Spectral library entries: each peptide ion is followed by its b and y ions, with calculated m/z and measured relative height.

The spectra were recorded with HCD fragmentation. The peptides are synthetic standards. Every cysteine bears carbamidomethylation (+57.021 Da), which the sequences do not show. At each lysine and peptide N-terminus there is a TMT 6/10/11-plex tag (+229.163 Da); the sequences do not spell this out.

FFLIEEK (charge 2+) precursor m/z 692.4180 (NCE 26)
376.276=0.72 (y1)
377.239=1.00 (b1)
505.318=0.67 (y2)
524.307=0.68 (b2)
634.361=0.98 (y3)
637.391=0.90 (b3)
747.445=0.94 (y4)
750.475=0.74 (b4)
860.529=0.52 (y5)
879.518=0.55 (b5)
1007.597=0.75 (y6)
1008.560=0.45 (b6)

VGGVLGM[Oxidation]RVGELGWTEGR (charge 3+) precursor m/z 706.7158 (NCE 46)
175.119=0.47 (y1)
181.095=0.02 (y3(2+))
232.140=1.00 (y2)
329.239=0.30 (b1)
361.183=0.14 (y3)
386.260=0.15 (b2)
443.282=0.56 (b3)
462.231=0.13 (y4)
542.350=0.71 (b4)
630.328=0.08 (y11(2+))
648.310=0.08 (y5)
655.434=0.26 (b5)
705.331=0.25 (y6)
712.456=0.25 (b6)
818.416=0.22 (y7)
947.458=0.04 (y8)
1004.480=0.24 (y9)
1103.548=0.09 (y10)

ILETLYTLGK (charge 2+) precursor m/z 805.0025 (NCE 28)
343.254=1.00 (b1)
376.276=0.25 (y1)
433.297=0.84 (y2)
456.338=0.46 (b2)
546.381=0.37 (y3)
585.381=0.69 (b3)
647.429=0.64 (y4)
686.429=0.41 (b4)
799.513=0.77 (b5)
810.492=0.90 (y5)
923.576=0.32 (y6)
962.576=0.45 (b6)
1024.624=0.54 (y7)
1063.624=0.22 (b7)
1153.667=0.41 (y8)
1176.708=0.19 (b8)
1233.729=0.13 (b9)
1266.751=0.61 (y9)

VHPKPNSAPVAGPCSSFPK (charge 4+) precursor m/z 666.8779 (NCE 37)
237.168=0.13 (y2(2+))
310.702=0.02 (y3(2+))
329.239=0.06 (b1)
376.276=0.17 (y1)
430.596=0.09 (b8(3+))
460.808=0.09 (b4(2+))
462.947=0.06 (b9(3+))
466.298=0.08 (b2)
473.328=1.00 (y2)
495.970=0.07 (b10(3+))
519.649=0.05 (b11(3+))
526.276=0.03 (y7(2+))
538.656=0.09 (b12(3+))
566.356=0.02 (b6(2+))
571.007=0.01 (b13(3+))
609.872=0.05 (b7(2+))
620.397=0.10 (y3)
645.390=0.42 (b8(2+))
693.917=0.08 (b9(2+))
707.429=0.07 (y4)
743.451=0.30 (b10(2+))
778.969=0.27 (b11(2+))
794.461=0.08 (y5)
807.480=0.40 (b12(2+))
920.608=0.02 (b4)
954.492=0.02 (y6)
1289.773=0.01 (b8)

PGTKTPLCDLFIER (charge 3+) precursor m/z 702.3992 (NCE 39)
175.119=0.72 (y1)
304.162=0.05 (y2)
384.244=0.04 (b2)
417.246=0.04 (y3)
421.779=0.16 (b4(2+))
472.302=0.32 (b5(2+))
485.292=0.05 (b3)
564.314=0.06 (y4)
577.371=0.15 (b7(2+))
581.800=0.02 (y9(2+))
657.386=0.06 (b8(2+))
677.398=0.58 (y5)
714.900=1.00 (b9(2+))
771.442=0.33 (b10(2+))
792.425=0.05 (y6)
810.953=0.04 (y11(2+))
844.976=0.24 (b11(2+))
861.477=0.04 (y12(2+))
889.987=0.04 (y13(2+))
901.518=0.05 (b12(2+))
952.456=0.10 (y7)
966.039=0.10 (b13(2+))
1065.540=0.03 (y8)
1162.593=0.15 (y9)
1263.640=0.05 (y10)

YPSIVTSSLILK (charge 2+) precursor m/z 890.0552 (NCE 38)
376.276=0.47 (y1)
393.234=1.00 (b1)
489.360=0.42 (y2)
490.286=0.04 (b2)
577.318=0.13 (b3)
602.444=0.22 (y3)
690.402=0.21 (b4)
693.942=0.01 (y11(2+))
715.528=0.09 (y4)
789.471=0.15 (b5)
802.560=0.10 (y5)
889.592=0.16 (y6)
977.551=0.04 (b7)
990.640=0.21 (y7)
1064.583=0.08 (b8)
1089.708=0.12 (y8)
1177.667=0.09 (b9)
1202.792=0.02 (y9)
1289.824=0.03 (y10)
1290.751=0.09 (b10)
1386.877=0.27 (y11)
1403.835=0.03 (b11)